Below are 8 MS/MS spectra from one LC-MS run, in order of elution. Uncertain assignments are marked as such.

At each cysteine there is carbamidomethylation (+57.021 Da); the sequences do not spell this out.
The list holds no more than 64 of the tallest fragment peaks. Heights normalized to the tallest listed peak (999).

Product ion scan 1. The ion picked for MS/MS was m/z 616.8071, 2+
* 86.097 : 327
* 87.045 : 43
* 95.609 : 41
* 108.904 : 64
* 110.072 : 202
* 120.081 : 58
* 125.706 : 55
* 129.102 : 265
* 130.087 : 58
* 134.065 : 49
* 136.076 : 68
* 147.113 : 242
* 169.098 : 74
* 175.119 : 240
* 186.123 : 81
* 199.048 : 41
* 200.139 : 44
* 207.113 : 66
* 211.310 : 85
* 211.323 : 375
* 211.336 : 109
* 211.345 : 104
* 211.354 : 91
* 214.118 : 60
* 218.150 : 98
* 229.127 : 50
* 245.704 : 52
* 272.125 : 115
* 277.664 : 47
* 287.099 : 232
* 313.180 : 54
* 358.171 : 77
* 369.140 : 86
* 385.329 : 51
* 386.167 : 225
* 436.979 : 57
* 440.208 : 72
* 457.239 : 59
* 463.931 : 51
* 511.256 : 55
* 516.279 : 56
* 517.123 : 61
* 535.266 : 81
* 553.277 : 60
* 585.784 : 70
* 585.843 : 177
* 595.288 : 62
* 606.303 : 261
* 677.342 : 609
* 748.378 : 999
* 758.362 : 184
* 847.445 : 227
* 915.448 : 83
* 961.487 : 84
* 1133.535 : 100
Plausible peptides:
* VN(deam)GNVAAACTVR (prob. 90%)
Mods: deamidation on N2
Formula: C49H85N17O18S
Theoretical neutral mass: 1231.5979 Da
Intensity explained: 47%
Fragment matches:
* 86.097 : 327 none
* 87.045 : 43 none
* 95.609 : 41 none
* 108.904 : 64 none
* 110.072 : 202 none
* 120.081 : 58 none
* 125.706 : 55 none
* 129.102 : 265 none
* 130.087 : 58 none
* 134.065 : 49 none
* 136.076 : 68 none
* 147.113 : 242 none
* 169.098 : 74 none
* 175.119 : 240 y1
* 186.123 : 81 NV-CO internal
* 199.048 : 41 none
* 200.139 : 44 none
* 207.113 : 66 none
* 211.310 : 85 none
* 211.323 : 375 none
* 211.336 : 109 none
* 211.345 : 104 none
* 211.354 : 91 none
* 214.118 : 60 NV internal
* 218.150 : 98 none
* 229.127 : 50 none
* 245.704 : 52 none
* 272.125 : 115 b3
* 277.664 : 47 none
* 287.099 : 232 N(deam)GN internal
* 313.180 : 54 none
* 358.171 : 77 a4
* 369.140 : 86 b4-NH3
* 385.329 : 51 none
* 386.167 : 225 b4
* 436.979 : 57 none
* 440.208 : 72 none
* 457.239 : 59 none
* 463.931 : 51 none
* 511.256 : 55 none
* 516.279 : 56 none
* 517.123 : 61 none
* 535.266 : 81 y4
* 553.277 : 60 none
* 585.784 : 70 none
* 585.843 : 177 none
* 595.288 : 62 none
* 606.303 : 261 y5
* 677.342 : 609 y6
* 748.378 : 999 y7
* 758.362 : 184 none
* 847.445 : 227 y8
* 915.448 : 83 none
* 961.487 : 84 y9
* 1133.535 : 100 y11

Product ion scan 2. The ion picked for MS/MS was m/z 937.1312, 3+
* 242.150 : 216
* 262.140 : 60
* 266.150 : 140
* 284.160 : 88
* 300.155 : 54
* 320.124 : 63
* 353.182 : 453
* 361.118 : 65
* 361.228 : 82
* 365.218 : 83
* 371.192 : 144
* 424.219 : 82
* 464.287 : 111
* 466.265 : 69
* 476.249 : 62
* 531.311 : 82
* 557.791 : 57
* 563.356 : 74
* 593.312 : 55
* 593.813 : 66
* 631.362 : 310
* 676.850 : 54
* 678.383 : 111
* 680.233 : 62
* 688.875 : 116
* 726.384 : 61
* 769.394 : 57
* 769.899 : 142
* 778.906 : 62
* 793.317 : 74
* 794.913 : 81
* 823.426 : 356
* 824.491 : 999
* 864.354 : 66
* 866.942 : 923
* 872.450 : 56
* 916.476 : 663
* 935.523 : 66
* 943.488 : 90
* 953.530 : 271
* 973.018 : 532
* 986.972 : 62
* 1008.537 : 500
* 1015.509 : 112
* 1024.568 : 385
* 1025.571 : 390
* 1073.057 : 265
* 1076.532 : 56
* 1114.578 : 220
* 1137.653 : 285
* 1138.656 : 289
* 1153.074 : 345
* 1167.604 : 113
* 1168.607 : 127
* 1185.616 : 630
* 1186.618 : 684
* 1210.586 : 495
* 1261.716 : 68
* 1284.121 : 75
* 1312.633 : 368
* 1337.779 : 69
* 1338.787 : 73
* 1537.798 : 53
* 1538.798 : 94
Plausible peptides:
* ALGFDCEALVSGPDDFRVTNLWAVR via the M+1 peak (prob. 99%)
Mods: only the fixed ones
Formula: C125H190N34O38S
Theoretical neutral mass: 2807.3701 Da
Intensity explained: 43%
Fragment matches:
* 242.150 : 216 b3
* 262.140 : 60 none
* 266.150 : 140 none
* 284.160 : 88 none
* 300.155 : 54 none
* 320.124 : 63 GFD internal
* 353.182 : 453 none
* 361.118 : 65 CEA internal
* 361.228 : 82 none
* 365.218 : 83 none
* 371.192 : 144 none
* 424.219 : 82 none
* 464.287 : 111 none
* 466.265 : 69 none
* 476.249 : 62 none
* 531.311 : 82 none
* 557.791 : 57 none
* 563.356 : 74 none
* 593.312 : 55 none
* 593.813 : 66 none
* 631.362 : 310 y10++
* 676.850 : 54 none
* 678.383 : 111 none
* 680.233 : 62 none
* 688.875 : 116 y11++
* 726.384 : 61 none
* 769.394 : 57 none
* 769.899 : 142 none
* 778.906 : 62 none
* 793.317 : 74 b7
* 794.913 : 81 y13++
* 823.426 : 356 y14++
* 824.491 : 999 none
* 864.354 : 66 b8
* 866.942 : 923 y15++
* 872.450 : 56 none
* 916.476 : 663 y16++
* 935.523 : 66 none
* 943.488 : 90 none
* 953.530 : 271 none
* 973.018 : 532 y17++
* 986.972 : 62 none
* 1008.537 : 500 y18++
* 1015.509 : 112 none
* 1024.568 : 385 none
* 1025.571 : 390 none
* 1073.057 : 265 y19++
* 1076.532 : 56 none
* 1114.578 : 220 none
* 1137.653 : 285 none
* 1138.656 : 289 none
* 1153.074 : 345 y20++
* 1167.604 : 113 none
* 1168.607 : 127 none
* 1185.616 : 630 none
* 1186.618 : 684 none
* 1210.586 : 495 y21++
* 1261.716 : 68 y10
* 1284.121 : 75 y22++
* 1312.633 : 368 y23++
* 1337.779 : 69 none
* 1338.787 : 73 none
* 1537.798 : 53 none
* 1538.798 : 94 none

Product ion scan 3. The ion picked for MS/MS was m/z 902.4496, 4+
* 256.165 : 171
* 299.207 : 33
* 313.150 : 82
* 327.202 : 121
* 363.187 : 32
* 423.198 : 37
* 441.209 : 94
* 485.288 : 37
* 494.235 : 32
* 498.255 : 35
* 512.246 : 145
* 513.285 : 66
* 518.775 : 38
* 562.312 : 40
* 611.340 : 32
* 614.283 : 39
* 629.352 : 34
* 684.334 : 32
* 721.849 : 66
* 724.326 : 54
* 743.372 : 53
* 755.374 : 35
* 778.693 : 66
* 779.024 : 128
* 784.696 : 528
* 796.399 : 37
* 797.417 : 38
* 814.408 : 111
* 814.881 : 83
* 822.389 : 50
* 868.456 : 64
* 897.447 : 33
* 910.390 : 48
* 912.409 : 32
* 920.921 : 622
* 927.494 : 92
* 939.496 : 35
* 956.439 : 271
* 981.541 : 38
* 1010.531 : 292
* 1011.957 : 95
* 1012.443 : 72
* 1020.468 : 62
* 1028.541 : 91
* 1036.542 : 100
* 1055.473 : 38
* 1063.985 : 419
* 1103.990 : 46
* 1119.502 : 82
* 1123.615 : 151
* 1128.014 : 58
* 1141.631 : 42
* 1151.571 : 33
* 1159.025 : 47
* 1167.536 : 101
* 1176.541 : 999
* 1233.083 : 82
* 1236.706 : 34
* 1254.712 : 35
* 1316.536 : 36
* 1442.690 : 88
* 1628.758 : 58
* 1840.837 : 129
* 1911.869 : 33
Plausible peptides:
* AALAWTEALTLLPQSQAPDADYQDLREQFSEK via the M+1 peak (prob. 99%)
Mods: none
Formula: C160H245N41O54
Theoretical neutral mass: 3604.7686 Da
Intensity explained: 86%
Fragment matches:
* 256.165 : 171 b3
* 299.207 : 33 a4
* 313.150 : 82 PQS internal
* 327.202 : 121 b4
* 363.187 : 32 y3
* 423.198 : 37 none
* 441.209 : 94 PQSQ internal
* 485.288 : 37 a5
* 494.235 : 32 none
* 498.255 : 35 none
* 512.246 : 145 PQSQA internal
* 513.285 : 66 b5
* 518.775 : 38 y8++
* 562.312 : 40 none
* 611.340 : 32 none
* 614.283 : 39 y15+++
* 629.352 : 34 none
* 684.334 : 32 none
* 721.849 : 66 y11++
* 724.326 : 54 none
* 743.372 : 53 b7
* 755.374 : 35 none
* 778.693 : 66 none
* 779.024 : 128 none
* 784.696 : 528 y20+++
* 796.399 : 37 b8-H2O
* 797.417 : 38 none
* 814.408 : 111 b8
* 814.881 : 83 y13++
* 822.389 : 50 y21+++
* 868.456 : 64 none
* 897.447 : 33 none
* 910.390 : 48 none
* 912.409 : 32 y15-NH3++
* 920.921 : 622 y15++
* 927.494 : 92 b9
* 939.496 : 35 none
* 956.439 : 271 y16++
* 981.541 : 38 none
* 1010.531 : 292 b10-H2O
* 1011.957 : 95 y17-NH3++
* 1012.443 : 72 none
* 1020.468 : 62 y17++
* 1028.541 : 91 b10
* 1036.542 : 100 y8
* 1055.473 : 38 y18-NH3++
* 1063.985 : 419 y18++
* 1103.990 : 46 none
* 1119.502 : 82 y19-NH3++
* 1123.615 : 151 b11-H2O
* 1128.014 : 58 y19++
* 1141.631 : 42 b11
* 1151.571 : 33 y9
* 1159.025 : 47 none
* 1167.536 : 101 y20-H2O++
* 1176.541 : 999 y20++
* 1233.083 : 82 y21++
* 1236.706 : 34 b12-H2O
* 1254.712 : 35 b12
* 1316.536 : 36 none
* 1442.690 : 88 y11
* 1628.758 : 58 y13
* 1840.837 : 129 y15
* 1911.869 : 33 y16

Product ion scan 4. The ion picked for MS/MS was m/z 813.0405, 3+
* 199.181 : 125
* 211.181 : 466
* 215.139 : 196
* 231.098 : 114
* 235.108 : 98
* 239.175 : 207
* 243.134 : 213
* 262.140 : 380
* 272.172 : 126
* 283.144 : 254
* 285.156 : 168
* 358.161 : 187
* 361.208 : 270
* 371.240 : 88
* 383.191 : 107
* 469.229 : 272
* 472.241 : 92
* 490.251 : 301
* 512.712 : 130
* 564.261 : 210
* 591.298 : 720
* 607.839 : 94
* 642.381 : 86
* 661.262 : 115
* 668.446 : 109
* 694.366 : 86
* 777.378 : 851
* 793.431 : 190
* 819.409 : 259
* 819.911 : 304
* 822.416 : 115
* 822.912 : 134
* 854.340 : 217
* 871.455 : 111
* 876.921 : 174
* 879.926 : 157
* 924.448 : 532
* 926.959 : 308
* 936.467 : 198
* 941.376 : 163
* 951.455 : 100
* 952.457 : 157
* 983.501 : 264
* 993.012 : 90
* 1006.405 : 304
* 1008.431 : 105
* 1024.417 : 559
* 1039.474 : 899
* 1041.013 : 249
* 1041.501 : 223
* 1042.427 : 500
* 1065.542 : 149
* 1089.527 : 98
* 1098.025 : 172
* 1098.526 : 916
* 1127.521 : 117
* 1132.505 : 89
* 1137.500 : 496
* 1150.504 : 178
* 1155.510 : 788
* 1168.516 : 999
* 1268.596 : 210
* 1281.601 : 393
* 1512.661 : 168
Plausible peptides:
* FYGYHDASTLLEDFWTEVDK via the M+1 peak (prob. 99%)
Mods: none
Formula: C114H154N24O36
Theoretical neutral mass: 2435.0958 Da
Intensity explained: 58%
Fragment matches:
* 199.181 : 125 none
* 211.181 : 466 none
* 215.139 : 196 TL internal
* 231.098 : 114 TE internal
* 235.108 : 98 none
* 239.175 : 207 none
* 243.134 : 213 LE internal
* 262.140 : 380 y2
* 272.172 : 126 none
* 283.144 : 254 a2
* 285.156 : 168 none
* 358.161 : 187 LED internal
* 361.208 : 270 y3
* 371.240 : 88 none
* 383.191 : 107 none
* 469.229 : 272 none
* 472.241 : 92 y4-H2O
* 490.251 : 301 y4
* 512.712 : 130 b9-H2O++
* 564.261 : 210 none
* 591.298 : 720 y5
* 607.839 : 94 none
* 642.381 : 86 none
* 661.262 : 115 none
* 668.446 : 109 none
* 694.366 : 86 none
* 777.378 : 851 y6
* 793.431 : 190 none
* 819.409 : 259 none
* 819.911 : 304 none
* 822.416 : 115 none
* 822.912 : 134 none
* 854.340 : 217 b7
* 871.455 : 111 none
* 876.921 : 174 none
* 879.926 : 157 none
* 924.448 : 532 y7
* 926.959 : 308 none
* 936.467 : 198 none
* 941.376 : 163 b8
* 951.455 : 100 none
* 952.457 : 157 none
* 983.501 : 264 none
* 993.012 : 90 none
* 1006.405 : 304 none
* 1008.431 : 105 none
* 1024.417 : 559 b9-H2O
* 1039.474 : 899 y8
* 1041.013 : 249 none
* 1041.501 : 223 none
* 1042.427 : 500 b9
* 1065.542 : 149 none
* 1089.527 : 98 none
* 1098.025 : 172 none
* 1098.526 : 916 none
* 1127.521 : 117 a10
* 1132.505 : 89 none
* 1137.500 : 496 b10-H2O
* 1150.504 : 178 y9-H2O
* 1155.510 : 788 b10
* 1168.516 : 999 y9
* 1268.596 : 210 b11
* 1281.601 : 393 y10
* 1512.661 : 168 b13

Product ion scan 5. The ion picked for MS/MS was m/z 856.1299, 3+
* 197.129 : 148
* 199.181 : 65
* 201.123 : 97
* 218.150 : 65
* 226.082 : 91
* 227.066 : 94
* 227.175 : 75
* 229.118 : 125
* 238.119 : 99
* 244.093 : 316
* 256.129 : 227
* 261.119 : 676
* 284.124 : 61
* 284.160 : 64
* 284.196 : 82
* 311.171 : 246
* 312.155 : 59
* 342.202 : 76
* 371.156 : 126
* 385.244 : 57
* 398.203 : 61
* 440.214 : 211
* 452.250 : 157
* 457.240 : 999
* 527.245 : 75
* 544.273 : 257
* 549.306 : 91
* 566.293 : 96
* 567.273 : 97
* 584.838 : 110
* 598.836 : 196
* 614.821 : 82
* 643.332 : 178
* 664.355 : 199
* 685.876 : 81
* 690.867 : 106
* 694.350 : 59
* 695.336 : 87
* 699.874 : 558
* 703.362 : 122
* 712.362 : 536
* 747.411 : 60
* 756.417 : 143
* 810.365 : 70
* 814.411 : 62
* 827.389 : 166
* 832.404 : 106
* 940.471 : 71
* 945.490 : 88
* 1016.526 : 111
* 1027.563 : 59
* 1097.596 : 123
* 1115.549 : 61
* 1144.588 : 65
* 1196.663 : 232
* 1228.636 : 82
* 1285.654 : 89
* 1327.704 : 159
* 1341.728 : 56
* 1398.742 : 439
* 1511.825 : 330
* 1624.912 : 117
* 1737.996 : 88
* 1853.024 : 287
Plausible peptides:
* GILTEAQIRDVMALLLDPASPVNQ via the M+2 peak (prob. 99%)
Mods: none
Formula: C112H190N30O36S
Theoretical neutral mass: 2563.3680 Da
Intensity explained: 83%
Fragment matches:
* 197.129 : 148 PV internal
* 199.181 : 65 IL-CO internal
* 201.123 : 97 LD-CO internal
* 218.150 : 65 none
* 226.082 : 91 none
* 227.066 : 94 none
* 227.175 : 75 IL internal
* 229.118 : 125 LD internal
* 238.119 : 99 PAS-H2O internal
* 244.093 : 316 y2-NH3
* 256.129 : 227 PAS internal
* 261.119 : 676 y2
* 284.124 : 61 DPA internal
* 284.160 : 64 SPV internal
* 284.196 : 82 b3
* 311.171 : 246 PVN internal
* 312.155 : 59 none
* 342.202 : 76 LLD internal
* 371.156 : 126 DPAS internal
* 385.244 : 57 b4
* 398.203 : 61 SPVN internal
* 440.214 : 211 y4-NH3
* 452.250 : 157 PASPV internal
* 457.240 : 999 y4
* 527.245 : 75 y5-NH3
* 544.273 : 257 y5
* 549.306 : 91 b10++
* 566.293 : 96 PASPVN internal
* 567.273 : 97 none
* 584.838 : 110 none
* 598.836 : 196 b11++
* 614.821 : 82 none
* 643.332 : 178 none
* 664.355 : 199 b12++
* 685.876 : 81 none
* 690.867 : 106 b13-H2O++
* 694.350 : 59 y7-H2O
* 695.336 : 87 y7-NH3
* 699.874 : 558 b13++
* 703.362 : 122 none
* 712.362 : 536 y7
* 747.411 : 60 b14-H2O++
* 756.417 : 143 b14++
* 810.365 : 70 y8-NH3
* 814.411 : 62 none
* 827.389 : 166 y8
* 832.404 : 106 none
* 940.471 : 71 y9
* 945.490 : 88 none
* 1016.526 : 111 none
* 1027.563 : 59 none
* 1097.596 : 123 b10
* 1115.549 : 61 none
* 1144.588 : 65 none
* 1196.663 : 232 b11
* 1228.636 : 82 none
* 1285.654 : 89 none
* 1327.704 : 159 b12
* 1341.728 : 56 none
* 1398.742 : 439 b13
* 1511.825 : 330 b14
* 1624.912 : 117 b15
* 1737.996 : 88 b16
* 1853.024 : 287 b17

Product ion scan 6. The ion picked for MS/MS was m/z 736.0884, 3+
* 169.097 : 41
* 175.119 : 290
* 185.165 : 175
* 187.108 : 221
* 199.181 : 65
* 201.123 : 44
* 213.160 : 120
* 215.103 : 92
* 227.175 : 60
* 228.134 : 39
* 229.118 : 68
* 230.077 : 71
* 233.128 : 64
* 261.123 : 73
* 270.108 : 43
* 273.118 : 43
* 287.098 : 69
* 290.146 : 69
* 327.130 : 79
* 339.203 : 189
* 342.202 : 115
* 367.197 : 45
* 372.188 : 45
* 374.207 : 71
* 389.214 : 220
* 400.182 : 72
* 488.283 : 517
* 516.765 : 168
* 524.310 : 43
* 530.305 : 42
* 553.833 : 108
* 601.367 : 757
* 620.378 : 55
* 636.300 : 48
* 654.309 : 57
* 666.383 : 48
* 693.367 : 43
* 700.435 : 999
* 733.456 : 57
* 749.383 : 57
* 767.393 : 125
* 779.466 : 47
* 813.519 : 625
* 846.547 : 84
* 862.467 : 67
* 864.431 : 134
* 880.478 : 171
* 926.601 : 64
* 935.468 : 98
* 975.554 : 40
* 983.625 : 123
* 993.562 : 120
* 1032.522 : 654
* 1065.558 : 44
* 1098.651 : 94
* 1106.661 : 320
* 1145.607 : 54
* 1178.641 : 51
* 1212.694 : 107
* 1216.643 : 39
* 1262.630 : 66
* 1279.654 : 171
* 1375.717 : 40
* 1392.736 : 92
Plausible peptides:
* DVGPGDLLLLNDGLIVLVVDR via the M+1 peak (prob. 99%)
Mods: none
Formula: C99H169N25O31
Theoretical neutral mass: 2204.2416 Da
Intensity explained: 71%
Fragment matches:
* 169.097 : 41 none
* 175.119 : 290 y1
* 185.165 : 175 IV-CO internal
* 187.108 : 221 a2
* 199.181 : 65 LL-CO internal
* 201.123 : 44 DL-CO internal
* 213.160 : 120 IV internal
* 215.103 : 92 b2
* 227.175 : 60 LL internal
* 228.134 : 39 LN internal
* 229.118 : 68 DL internal
* 230.077 : 71 ND internal
* 233.128 : 64 none
* 261.123 : 73 none
* 270.108 : 43 PGD internal
* 273.118 : 43 y2-NH3
* 287.098 : 69 NDG internal
* 290.146 : 69 y2
* 327.130 : 79 GPGD internal
* 339.203 : 189 none
* 342.202 : 115 DLL internal
* 367.197 : 45 none
* 372.188 : 45 y3-NH3
* 374.207 : 71 none
* 389.214 : 220 y3
* 400.182 : 72 LNDG internal
* 488.283 : 517 y4
* 516.765 : 168 none
* 524.310 : 43 none
* 530.305 : 42 none
* 553.833 : 108 none
* 601.367 : 757 y5
* 620.378 : 55 none
* 636.300 : 48 b7-H2O
* 654.309 : 57 b7
* 666.383 : 48 none
* 693.367 : 43 none
* 700.435 : 999 y6
* 733.456 : 57 none
* 749.383 : 57 b8-H2O
* 767.393 : 125 b8
* 779.466 : 47 none
* 813.519 : 625 y7
* 846.547 : 84 none
* 862.467 : 67 b9-H2O
* 864.431 : 134 none
* 880.478 : 171 b9
* 926.601 : 64 y8
* 935.468 : 98 none
* 975.554 : 40 b10-H2O
* 983.625 : 123 y9
* 993.562 : 120 b10
* 1032.522 : 654 none
* 1065.558 : 44 none
* 1098.651 : 94 y10
* 1106.661 : 320 none
* 1145.607 : 54 none
* 1178.641 : 51 none
* 1212.694 : 107 y11
* 1216.643 : 39 none
* 1262.630 : 66 b13-NH3
* 1279.654 : 171 b13
* 1375.717 : 40 b14-NH3
* 1392.736 : 92 b14

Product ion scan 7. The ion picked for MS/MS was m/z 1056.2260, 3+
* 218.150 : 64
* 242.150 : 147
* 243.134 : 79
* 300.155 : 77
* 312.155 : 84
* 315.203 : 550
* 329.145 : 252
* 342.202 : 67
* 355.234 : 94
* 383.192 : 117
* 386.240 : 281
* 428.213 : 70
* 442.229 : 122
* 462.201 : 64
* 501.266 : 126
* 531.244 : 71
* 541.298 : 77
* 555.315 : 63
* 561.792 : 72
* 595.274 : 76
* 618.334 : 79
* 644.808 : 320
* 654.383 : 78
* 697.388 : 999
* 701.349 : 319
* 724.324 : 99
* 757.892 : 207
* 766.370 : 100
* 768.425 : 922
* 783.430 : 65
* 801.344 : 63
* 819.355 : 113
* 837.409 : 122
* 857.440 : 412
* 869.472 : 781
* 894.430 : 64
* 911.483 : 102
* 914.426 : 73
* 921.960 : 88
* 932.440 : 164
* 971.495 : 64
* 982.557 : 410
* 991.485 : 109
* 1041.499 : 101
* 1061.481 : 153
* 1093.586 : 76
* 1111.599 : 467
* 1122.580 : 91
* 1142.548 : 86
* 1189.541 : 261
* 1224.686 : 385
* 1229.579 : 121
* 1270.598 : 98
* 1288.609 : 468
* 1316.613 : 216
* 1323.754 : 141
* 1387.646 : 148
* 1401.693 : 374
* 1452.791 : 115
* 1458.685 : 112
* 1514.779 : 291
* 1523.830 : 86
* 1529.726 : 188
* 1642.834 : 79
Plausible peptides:
* M(ox)GTGVEDLLEQVLLQAEVLELTAPVDAPAK via the M+1 peak (prob. 99%)
Mods: oxidation on M1
Formula: C139H233N33O48S
Theoretical neutral mass: 3164.6526 Da
Intensity explained: 70%
Fragment matches:
* 218.150 : 64 y2
* 242.150 : 147 LQ internal
* 243.134 : 79 LE internal
* 300.155 : 77 AEV internal
* 312.155 : 84 PVD internal
* 315.203 : 550 y3
* 329.145 : 252 QAE internal
* 342.202 : 67 DLL internal
* 355.234 : 94 LLQ internal
* 383.192 : 117 APVD internal
* 386.240 : 281 y4
* 428.213 : 70 QAEV internal
* 442.229 : 122 LQAE internal
* 462.201 : 64 b5
* 501.266 : 126 y5
* 531.244 : 71 none
* 541.298 : 77 none
* 555.315 : 63 none
* 561.792 : 72 none
* 595.274 : 76 none
* 618.334 : 79 none
* 644.808 : 320 none
* 654.383 : 78 none
* 697.388 : 999 y7
* 701.349 : 319 none
* 724.324 : 99 none
* 757.892 : 207 none
* 766.370 : 100 none
* 768.425 : 922 y8
* 783.430 : 65 none
* 801.344 : 63 b8-H2O
* 819.355 : 113 b8
* 837.409 : 122 none
* 857.440 : 412 none
* 869.472 : 781 y9
* 894.430 : 64 none
* 911.483 : 102 none
* 914.426 : 73 b9-H2O
* 921.960 : 88 none
* 932.440 : 164 b9
* 971.495 : 64 none
* 982.557 : 410 y10
* 991.485 : 109 none
* 1041.499 : 101 none
* 1061.481 : 153 b10
* 1093.586 : 76 y11-H2O
* 1111.599 : 467 y11
* 1122.580 : 91 none
* 1142.548 : 86 none
* 1189.541 : 261 b11
* 1224.686 : 385 y12
* 1229.579 : 121 none
* 1270.598 : 98 b12-H2O
* 1288.609 : 468 b12
* 1316.613 : 216 none
* 1323.754 : 141 y13
* 1387.646 : 148 none
* 1401.693 : 374 b13
* 1452.791 : 115 y14
* 1458.685 : 112 none
* 1514.779 : 291 b14
* 1523.830 : 86 y15
* 1529.726 : 188 none
* 1642.834 : 79 b15

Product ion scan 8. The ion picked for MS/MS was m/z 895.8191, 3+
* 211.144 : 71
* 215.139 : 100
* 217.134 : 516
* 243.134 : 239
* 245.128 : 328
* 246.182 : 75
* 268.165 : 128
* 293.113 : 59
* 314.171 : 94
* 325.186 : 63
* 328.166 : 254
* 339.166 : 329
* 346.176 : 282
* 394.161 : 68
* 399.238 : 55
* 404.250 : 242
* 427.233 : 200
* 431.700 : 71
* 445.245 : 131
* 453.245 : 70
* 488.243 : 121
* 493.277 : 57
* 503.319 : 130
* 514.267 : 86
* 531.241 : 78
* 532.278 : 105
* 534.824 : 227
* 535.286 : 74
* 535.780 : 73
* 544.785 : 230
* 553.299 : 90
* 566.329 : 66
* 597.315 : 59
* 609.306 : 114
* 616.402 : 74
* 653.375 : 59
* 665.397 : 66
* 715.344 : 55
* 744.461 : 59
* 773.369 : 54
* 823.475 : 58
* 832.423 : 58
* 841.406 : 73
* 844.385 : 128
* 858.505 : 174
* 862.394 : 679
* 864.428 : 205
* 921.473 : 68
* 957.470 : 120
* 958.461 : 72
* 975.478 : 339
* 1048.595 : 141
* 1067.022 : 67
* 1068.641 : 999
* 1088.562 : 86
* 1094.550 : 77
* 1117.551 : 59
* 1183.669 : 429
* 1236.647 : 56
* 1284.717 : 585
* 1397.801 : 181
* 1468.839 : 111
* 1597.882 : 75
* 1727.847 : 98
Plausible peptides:
* (+26)-AFTVSSNEILEALTDPLNQIVSAVK (prob. 65%)
* none of these (prob. 35%)
Fragment matches:
* 211.144 : 71 PL internal
* 215.139 : 100 LT internal
* 217.134 : 516 a2
* 243.134 : 239 EI internal
* 245.128 : 328 b2
* 246.182 : 75 y2
* 268.165 : 128 none
* 293.113 : 59 none
* 314.171 : 94 LEA internal
* 325.186 : 63 PLN internal
* 328.166 : 254 b3-H2O
* 339.166 : 329 none
* 346.176 : 282 b3
* 394.161 : 68 none
* 399.238 : 55 none
* 404.250 : 242 y4
* 427.233 : 200 b4-H2O
* 431.700 : 71 none
* 445.245 : 131 b4
* 453.245 : 70 PLNQ internal
* 488.243 : 121 none
* 493.277 : 57 none
* 503.319 : 130 y5
* 514.267 : 86 b5-H2O
* 531.241 : 78 none
* 532.278 : 105 b5
* 534.824 : 227 y10++
* 535.286 : 74 none
* 535.780 : 73 none
* 544.785 : 230 none
* 553.299 : 90 none
* 566.329 : 66 PLNQI internal
* 597.315 : 59 none
* 609.306 : 114 none
* 616.402 : 74 y6
* 653.375 : 59 none
* 665.397 : 66 PLNQIV internal
* 715.344 : 55 b7-H2O
* 744.461 : 59 y7
* 773.369 : 54 none
* 823.475 : 58 none
* 832.423 : 58 none
* 841.406 : 73 none
* 844.385 : 128 b8-H2O
* 858.505 : 174 y8
* 862.394 : 679 b8
* 864.428 : 205 none
* 921.473 : 68 none
* 957.470 : 120 b9-H2O
* 958.461 : 72 none
* 975.478 : 339 b9
* 1048.595 : 141 none
* 1067.022 : 67 none
* 1068.641 : 999 y10
* 1088.562 : 86 b10
* 1094.550 : 77 none
* 1117.551 : 59 none
* 1183.669 : 429 y11
* 1236.647 : 56 none
* 1284.717 : 585 y12
* 1397.801 : 181 y13
* 1468.839 : 111 y14
* 1597.882 : 75 y15
* 1727.847 : 98 none

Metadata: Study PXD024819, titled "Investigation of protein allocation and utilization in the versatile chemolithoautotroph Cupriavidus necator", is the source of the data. This one is from Cupriavidus necator H16. Bead-beating lysis in urea/TEAB, DTT reduction, chloroacetamide alkylation, Lys-C and trypsin digestion, SPE cleanup; nanoLC C18 (50 cm) 90 min gradient on Q Exactive HF, data-dependent top-8 acquisition, label-free. The protease used was trypsin. Acquisition: HCD on Q Exactive HF.